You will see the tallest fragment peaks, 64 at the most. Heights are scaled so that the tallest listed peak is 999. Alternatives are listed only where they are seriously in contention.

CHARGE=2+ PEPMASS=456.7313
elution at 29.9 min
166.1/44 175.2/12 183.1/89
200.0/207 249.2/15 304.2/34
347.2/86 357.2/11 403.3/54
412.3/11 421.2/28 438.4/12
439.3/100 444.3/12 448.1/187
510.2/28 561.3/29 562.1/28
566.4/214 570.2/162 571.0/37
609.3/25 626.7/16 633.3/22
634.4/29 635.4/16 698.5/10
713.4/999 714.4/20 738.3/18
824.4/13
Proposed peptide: AQFYVER - confident
PTMs: none; Formula: C42H61N11O12; Precursor mass error: -2.3 ppm; Explained intensity: 71%; Bond coverage: 6 of 6; Protein: Prohibitin (A0A8W8K0N9); Protein positions: 207-213; Species: Magallana gigas; Stretches of unproven order: none
Peaks accounted for:
175.2 → y1
304.2 → y2
403.3 → y3
566.4 → y4
713.4 → y5
421.2 → y6++
200.0 → b2
347.2 → b3
510.2 → b4
609.3 → b5
738.3 → b6
183.1 → b2-NH3
714.4 → y5 13C

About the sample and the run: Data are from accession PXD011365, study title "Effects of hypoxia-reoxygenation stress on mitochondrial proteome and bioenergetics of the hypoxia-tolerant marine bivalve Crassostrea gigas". The specimen is from Magallana gigas. The proteins had been digested by trypsin. Spectra were acquired by CID fragmentation. Low-resolution MS/MS; allow 0.5 m/z on fragment masses.